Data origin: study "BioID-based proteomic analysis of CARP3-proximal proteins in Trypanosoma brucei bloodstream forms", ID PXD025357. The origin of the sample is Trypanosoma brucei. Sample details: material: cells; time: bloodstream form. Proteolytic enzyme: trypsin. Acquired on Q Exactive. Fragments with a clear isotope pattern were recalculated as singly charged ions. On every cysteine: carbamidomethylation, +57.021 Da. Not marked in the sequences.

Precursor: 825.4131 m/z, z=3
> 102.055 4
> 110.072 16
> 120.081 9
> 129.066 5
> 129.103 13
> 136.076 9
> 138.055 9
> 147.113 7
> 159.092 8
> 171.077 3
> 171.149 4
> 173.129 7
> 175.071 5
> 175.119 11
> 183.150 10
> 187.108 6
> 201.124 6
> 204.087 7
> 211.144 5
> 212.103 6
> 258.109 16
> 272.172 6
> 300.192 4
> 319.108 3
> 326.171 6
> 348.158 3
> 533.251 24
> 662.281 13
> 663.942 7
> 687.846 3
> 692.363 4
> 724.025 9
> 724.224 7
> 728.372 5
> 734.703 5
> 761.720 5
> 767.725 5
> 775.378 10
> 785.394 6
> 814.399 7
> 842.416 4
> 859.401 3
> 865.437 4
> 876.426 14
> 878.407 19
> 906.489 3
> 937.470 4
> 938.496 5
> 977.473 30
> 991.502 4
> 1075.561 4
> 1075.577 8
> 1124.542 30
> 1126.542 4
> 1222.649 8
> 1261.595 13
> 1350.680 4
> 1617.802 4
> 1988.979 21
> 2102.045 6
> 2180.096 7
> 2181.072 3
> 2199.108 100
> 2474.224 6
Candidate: SSTPLDEKLEIHFTTLEPTCR
ID confidence: near certain, 99%
Alternatives: none
Modified residues: only the fixed ones; Elemental formula: C107H172N28O37S; Calculated monoisotopic mass: 2473.2159 Da; Intensity explained: 58%
Assigned peaks: 102.055 imm(E), 110.072 imm(H), 120.081 imm(F), 175.071 b2, 175.119 y1, 183.150 int. PL-CO, 211.144 int. PL, 258.109 b3-H2O, 326.171 int. PLD, 533.251 y4, 687.846 y11++, 775.378 y6, 859.401 y7-NH3, 876.426 y7, 937.470 y15++, 977.473 y8, 1124.542 y9, 1261.595 y10, 1350.680 b12, 1988.979 y16, 2102.045 y17, 2199.108 y18, 2474.224 parent